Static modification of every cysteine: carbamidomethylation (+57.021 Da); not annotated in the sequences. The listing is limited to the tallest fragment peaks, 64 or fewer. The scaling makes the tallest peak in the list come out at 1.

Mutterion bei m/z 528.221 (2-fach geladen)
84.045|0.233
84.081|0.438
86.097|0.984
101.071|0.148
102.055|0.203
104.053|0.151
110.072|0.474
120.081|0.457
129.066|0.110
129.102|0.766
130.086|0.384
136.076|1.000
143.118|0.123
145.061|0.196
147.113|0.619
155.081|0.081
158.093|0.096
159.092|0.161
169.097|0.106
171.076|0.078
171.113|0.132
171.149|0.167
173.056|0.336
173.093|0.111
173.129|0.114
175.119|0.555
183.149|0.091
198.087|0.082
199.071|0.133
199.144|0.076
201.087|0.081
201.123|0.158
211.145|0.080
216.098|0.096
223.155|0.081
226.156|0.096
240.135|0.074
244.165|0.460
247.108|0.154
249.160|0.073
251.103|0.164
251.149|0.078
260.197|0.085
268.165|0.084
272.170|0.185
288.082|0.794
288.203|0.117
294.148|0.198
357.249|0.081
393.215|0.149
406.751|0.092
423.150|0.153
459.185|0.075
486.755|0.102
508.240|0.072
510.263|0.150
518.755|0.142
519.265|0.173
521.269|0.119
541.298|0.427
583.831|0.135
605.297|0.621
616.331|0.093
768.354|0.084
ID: N[+0.9840]GDYPDVM[+15.9949]K
Match confidence: 98%
Mods: deamidation on N1 and oxidation on M8
Elemental formula: C44H66N10O18S
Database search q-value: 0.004
Protein match: Lactase/phlorizin hydrolase (Lct, F8VPT3)
Residues the ladder does not order: N1-G2
Identified fragments:
* 147.11 = y(1)
* 294.15 = y(2)
* 393.22 = y(3)
* 508.24 = y(4)
* 605.30 = y(5)
* 768.35 = y(6)
* 173.06 = b(2)
* 288.08 = b(3)
* 129.10 = y(1)-H2O
* 130.09 = y(1)-NH3
* 541.30 = y(5)-CH4SO
* 145.06 = a(2)
* 84.08 = imm. K-NH3
* 104.05 = imm. M
* 136.08 = imm. Y

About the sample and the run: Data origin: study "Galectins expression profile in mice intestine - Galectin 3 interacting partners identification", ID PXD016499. Sample origin: Mus musculus. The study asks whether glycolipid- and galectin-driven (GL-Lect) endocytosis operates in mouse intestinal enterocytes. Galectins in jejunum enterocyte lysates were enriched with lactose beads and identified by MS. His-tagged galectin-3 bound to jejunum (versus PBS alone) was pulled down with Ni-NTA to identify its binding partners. Sample details: strain: C57BL/6; material: jejunum enterocytes. Cleavage enzyme: trypsin. Fragmentation was done with HCD.